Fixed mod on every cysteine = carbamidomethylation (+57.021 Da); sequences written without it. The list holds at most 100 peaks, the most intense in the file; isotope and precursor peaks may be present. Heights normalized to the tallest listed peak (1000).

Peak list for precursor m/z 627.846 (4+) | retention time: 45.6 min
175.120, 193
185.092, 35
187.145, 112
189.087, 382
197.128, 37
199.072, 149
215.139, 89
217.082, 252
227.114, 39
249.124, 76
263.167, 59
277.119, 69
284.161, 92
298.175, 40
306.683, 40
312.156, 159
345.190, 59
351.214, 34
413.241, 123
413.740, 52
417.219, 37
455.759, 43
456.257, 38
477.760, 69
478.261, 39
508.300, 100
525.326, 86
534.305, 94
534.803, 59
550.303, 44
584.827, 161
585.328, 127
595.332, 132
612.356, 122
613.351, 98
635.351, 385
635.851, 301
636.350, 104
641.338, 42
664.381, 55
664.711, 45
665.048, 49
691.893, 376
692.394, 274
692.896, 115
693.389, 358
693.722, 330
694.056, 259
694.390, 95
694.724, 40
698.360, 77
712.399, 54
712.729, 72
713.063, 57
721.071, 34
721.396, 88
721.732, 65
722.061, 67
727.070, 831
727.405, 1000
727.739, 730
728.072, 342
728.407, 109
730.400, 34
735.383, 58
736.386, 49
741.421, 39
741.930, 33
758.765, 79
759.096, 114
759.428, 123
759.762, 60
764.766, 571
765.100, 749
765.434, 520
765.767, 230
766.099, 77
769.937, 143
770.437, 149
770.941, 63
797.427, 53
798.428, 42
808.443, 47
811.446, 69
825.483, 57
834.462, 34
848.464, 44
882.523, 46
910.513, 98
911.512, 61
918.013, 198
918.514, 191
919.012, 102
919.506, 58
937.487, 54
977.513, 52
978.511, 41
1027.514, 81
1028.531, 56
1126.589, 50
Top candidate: DTLTSRPAQGVITTLENVSPPRR
Confidence in the match: 99%
PTMs: none
Molecular formula: C106H182N34O36
Calculated monoisotopic mass: 2507.3456 Da
Share of listed intensity explained: 83%
Backbone bonds with an ion: 16 of 22
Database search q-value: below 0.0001
Protein's organism: Mus musculus
Measured neutral mass: 2507.355 Da
Marked peaks:
- 175.120: y(1)
- 185.092: internal-SP
- 187.145: internal-TL-CO
- 189.087: a(2)
- 197.128: internal-TL-H2O
- 199.072: b(2)-H2O
- 215.139: internal-TL
- 217.082: b(2)
- 263.167: y(4)^2
- 284.161: internal-VSP
- 306.683: y(5)^2
- 312.156: b(3)-H2O
- 345.190: internal-TSR
- 351.214: internal-PPR
- 413.241: y(7)^2
- 413.740: y(7)^2 iso1
- 477.760: y(8)^2
- 478.261: y(8)^2 iso1
- 508.300: y(4)-NH3
- 525.326: y(4)
- 534.305: y(9)^2
- 534.803: y(9)^2 iso1
- 584.827: y(10)^2
- 585.328: y(10)^2 iso1
- 595.332: y(5)-NH3
- 612.356: y(5)
- 635.351: y(11)^2
- 635.851: y(11)^2 iso1
- 636.350: y(11)^2 iso2
- 664.381: y(18)^3
- 664.711: y(18)^3 iso1
- 665.048: y(18)^3 iso2
- 691.893: y(12)^2
- 692.394: y(12)^2 iso1
- 692.896: y(12)^2 iso2
- 693.389: y(19)^3
- 693.722: y(19)^3 iso1
- 694.056: y(19)^3 iso2
- 694.390: y(19)^3 iso3
- 721.396: b(14)^2
- 727.070: y(20)^3
- 727.405: y(20)^3 iso1
- 727.739: y(20)^3 iso2
- 728.072: y(20)^3 iso3
- 741.421: y(13)^2
- 764.766: y(21)^3
- 765.100: y(21)^3 iso1
- 765.434: y(21)^3 iso2
- 765.767: y(21)^3 iso3
- 769.937: y(14)^2
- 770.437: y(14)^2 iso1
- 770.941: y(14)^2 iso2
- 808.443: y(7)-NH3
- 918.013: y(17)^2
- 918.514: y(17)^2 iso1
- 919.012: y(17)^2 iso2
- 919.506: y(17)^2 iso3
- 937.487: y(8)-NH3
- 1027.514: b(10)
- 1126.589: b(11)

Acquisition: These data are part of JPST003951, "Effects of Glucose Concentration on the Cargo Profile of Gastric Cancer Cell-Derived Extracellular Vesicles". Species: Mus musculus. Sample conditions: strain: GAN-KP gastric cancer cells; material: extracellular vesicles from conditioned medium. The protease used was trypsin. Acquisition was done on Q Exactive.